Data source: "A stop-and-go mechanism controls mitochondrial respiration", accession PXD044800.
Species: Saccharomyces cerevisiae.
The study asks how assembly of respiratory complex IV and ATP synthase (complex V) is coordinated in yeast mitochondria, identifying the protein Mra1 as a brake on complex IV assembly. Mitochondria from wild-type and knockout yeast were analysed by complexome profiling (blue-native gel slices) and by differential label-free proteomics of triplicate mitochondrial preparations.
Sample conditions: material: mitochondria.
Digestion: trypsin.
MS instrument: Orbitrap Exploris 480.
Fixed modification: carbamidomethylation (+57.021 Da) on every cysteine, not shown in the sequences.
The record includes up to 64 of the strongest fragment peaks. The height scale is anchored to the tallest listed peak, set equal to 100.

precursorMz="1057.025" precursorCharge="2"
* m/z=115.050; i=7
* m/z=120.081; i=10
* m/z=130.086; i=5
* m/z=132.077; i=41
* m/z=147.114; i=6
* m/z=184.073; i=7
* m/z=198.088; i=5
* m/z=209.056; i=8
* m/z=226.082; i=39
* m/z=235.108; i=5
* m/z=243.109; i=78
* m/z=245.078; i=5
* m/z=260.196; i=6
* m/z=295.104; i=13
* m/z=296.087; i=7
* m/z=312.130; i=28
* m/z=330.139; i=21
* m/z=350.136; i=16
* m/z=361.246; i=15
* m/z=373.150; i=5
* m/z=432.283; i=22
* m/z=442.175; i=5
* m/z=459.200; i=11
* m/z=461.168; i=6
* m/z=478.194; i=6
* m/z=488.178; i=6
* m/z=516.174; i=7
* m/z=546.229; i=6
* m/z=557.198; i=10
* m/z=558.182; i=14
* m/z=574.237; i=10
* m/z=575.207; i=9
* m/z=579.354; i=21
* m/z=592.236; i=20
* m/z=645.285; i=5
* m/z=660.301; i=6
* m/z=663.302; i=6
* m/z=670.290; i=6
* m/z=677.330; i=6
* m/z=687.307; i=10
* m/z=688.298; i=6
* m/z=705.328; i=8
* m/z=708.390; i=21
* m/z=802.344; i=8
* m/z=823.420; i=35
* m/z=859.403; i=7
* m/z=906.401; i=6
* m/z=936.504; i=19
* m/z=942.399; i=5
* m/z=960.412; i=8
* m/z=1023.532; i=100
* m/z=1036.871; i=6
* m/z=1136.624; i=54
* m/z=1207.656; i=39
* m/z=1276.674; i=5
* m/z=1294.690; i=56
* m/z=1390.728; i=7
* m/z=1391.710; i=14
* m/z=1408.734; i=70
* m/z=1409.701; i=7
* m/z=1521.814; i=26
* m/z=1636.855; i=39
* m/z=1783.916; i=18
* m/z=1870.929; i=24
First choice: NQSFDLNSAISIDEFATLK 0.99
Molecular formula: C93H145N23O33
Calculated mass: 2112.0375 Da
Matched intensity: 83%
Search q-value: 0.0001
Protein match: Small ribosomal subunit protein mS42 (RSM26, P47141)
Protein positions: 180-198
Organism: Saccharomyces cerevisiae
Neutral mass: 2112.035 Da
Residues the ladder does not order: N1-Q2
Labelled peaks:
* m/z=115.050; i=7; ann=unassigned
* m/z=120.081; i=10; ann=immonium F
* m/z=130.086; i=5; ann=y1-NH3+
* m/z=132.077; i=41; ann=unassigned
* m/z=147.114; i=6; ann=y1+
* m/z=184.073; i=7; ann=unassigned
* m/z=198.088; i=5; ann=unassigned
* m/z=209.056; i=8; ann=unassigned
* m/z=226.082; i=39; ann=b2-NH3+
* m/z=235.108; i=5; ann=int(SF)
* m/z=243.109; i=78; ann=b2+
* m/z=245.078; i=5; ann=int(DE)
* m/z=260.196; i=6; ann=y2+
* m/z=295.104; i=13; ann=unassigned
* m/z=296.087; i=7; ann=unassigned
* m/z=312.130; i=28; ann=b3-H2O+
* m/z=330.139; i=21; ann=b3+
* m/z=350.136; i=16; ann=int(SFD)
* m/z=361.246; i=15; ann=y3+
* m/z=373.150; i=5; ann=unassigned
* m/z=432.283; i=22; ann=y4+
* m/z=442.175; i=5; ann=unassigned
* m/z=459.200; i=11; ann=b4-H2O+
* m/z=461.168; i=6; ann=unassigned
* m/z=478.194; i=6; ann=int(QSFD)
* m/z=488.178; i=6; ann=unassigned
* m/z=516.174; i=7; ann=unassigned
* m/z=546.229; i=6; ann=unassigned
* m/z=557.198; i=10; ann=unassigned
* m/z=558.182; i=14; ann=unassigned
* m/z=574.237; i=10; ann=b5-H2O+
* m/z=575.207; i=9; ann=b5-NH3+
* m/z=579.354; i=21; ann=y5+
* m/z=592.236; i=20; ann=b5+
* m/z=645.285; i=5; ann=unassigned
* m/z=660.301; i=6; ann=unassigned
* m/z=663.302; i=6; ann=unassigned
* m/z=670.290; i=6; ann=unassigned
* m/z=677.330; i=6; ann=a6+
* m/z=687.307; i=10; ann=b6-H2O+
* m/z=688.298; i=6; ann=b6-NH3+
* m/z=705.328; i=8; ann=b6+
* m/z=708.390; i=21; ann=y6+
* m/z=802.344; i=8; ann=b7-NH3+
* m/z=823.420; i=35; ann=y7+
* m/z=859.403; i=7; ann=unassigned
* m/z=906.401; i=6; ann=b8+
* m/z=936.504; i=19; ann=y8+
* m/z=942.399; i=5; ann=unassigned
* m/z=960.412; i=8; ann=b9-NH3+
* m/z=1023.532; i=100; ann=y9+
* m/z=1036.871; i=6; ann=unassigned
* m/z=1136.624; i=54; ann=y10+
* m/z=1207.656; i=39; ann=y11+
* m/z=1276.674; i=5; ann=y12-H2O+
* m/z=1294.690; i=56; ann=y12+
* m/z=1390.728; i=7; ann=y13-H2O+
* m/z=1391.710; i=14; ann=y13-NH3+
* m/z=1408.734; i=70; ann=y13+
* m/z=1409.701; i=7; ann=unassigned
* m/z=1521.814; i=26; ann=y14+
* m/z=1636.855; i=39; ann=y15+
* m/z=1783.916; i=18; ann=y16+
* m/z=1870.929; i=24; ann=y17+